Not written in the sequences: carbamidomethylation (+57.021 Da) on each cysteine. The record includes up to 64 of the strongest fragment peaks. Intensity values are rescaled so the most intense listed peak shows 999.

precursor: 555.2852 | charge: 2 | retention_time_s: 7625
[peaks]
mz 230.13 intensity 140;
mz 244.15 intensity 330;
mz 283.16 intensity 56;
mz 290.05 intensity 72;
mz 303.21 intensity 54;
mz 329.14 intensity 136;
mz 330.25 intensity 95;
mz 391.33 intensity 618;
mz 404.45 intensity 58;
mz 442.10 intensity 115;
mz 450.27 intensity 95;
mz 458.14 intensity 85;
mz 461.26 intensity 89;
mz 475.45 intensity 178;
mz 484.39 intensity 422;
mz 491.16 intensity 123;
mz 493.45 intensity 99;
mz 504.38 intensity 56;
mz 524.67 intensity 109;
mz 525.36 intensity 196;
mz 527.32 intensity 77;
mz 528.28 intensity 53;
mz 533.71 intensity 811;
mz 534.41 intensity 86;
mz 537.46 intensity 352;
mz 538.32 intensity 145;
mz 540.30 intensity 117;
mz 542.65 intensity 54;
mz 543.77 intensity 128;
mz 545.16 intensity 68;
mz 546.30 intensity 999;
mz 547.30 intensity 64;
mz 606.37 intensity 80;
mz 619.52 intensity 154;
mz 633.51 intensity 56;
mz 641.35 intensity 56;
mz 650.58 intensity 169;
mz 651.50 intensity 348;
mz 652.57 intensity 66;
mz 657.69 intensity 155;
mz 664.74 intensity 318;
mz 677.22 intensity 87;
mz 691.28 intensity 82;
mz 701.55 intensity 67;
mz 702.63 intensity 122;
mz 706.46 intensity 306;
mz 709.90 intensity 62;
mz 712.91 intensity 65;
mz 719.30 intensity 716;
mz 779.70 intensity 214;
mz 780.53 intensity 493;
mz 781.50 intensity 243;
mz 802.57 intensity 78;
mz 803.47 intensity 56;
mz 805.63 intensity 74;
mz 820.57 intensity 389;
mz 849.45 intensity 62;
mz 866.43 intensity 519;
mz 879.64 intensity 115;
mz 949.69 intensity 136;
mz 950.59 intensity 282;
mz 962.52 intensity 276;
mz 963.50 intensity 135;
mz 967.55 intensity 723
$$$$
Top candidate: (+43.01)-VFNSDIFPK 80%
Explained peaks:
244.15	y2
391.33	y3
504.38	y4
619.52	y5
706.46	y6
820.57	y7
967.55	y8
484.39	y8^2
290.05	b2
404.45	b3
491.16	b4
606.37	b5
719.30	b6
866.43	b7
802.57	y7-H2O
950.59	y8-NH3
701.55	b6-H2O
849.45	b7-NH3
546.30	prec-H2O^2

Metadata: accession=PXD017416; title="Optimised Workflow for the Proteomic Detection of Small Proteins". The sample was sourced from Bacillus subtilis subsp. subtilis str. 168. The sample was digested using trypsin. The experiment used CID for fragmentation. Fragments were measured at unit resolution, so match them within 0.5 m/z.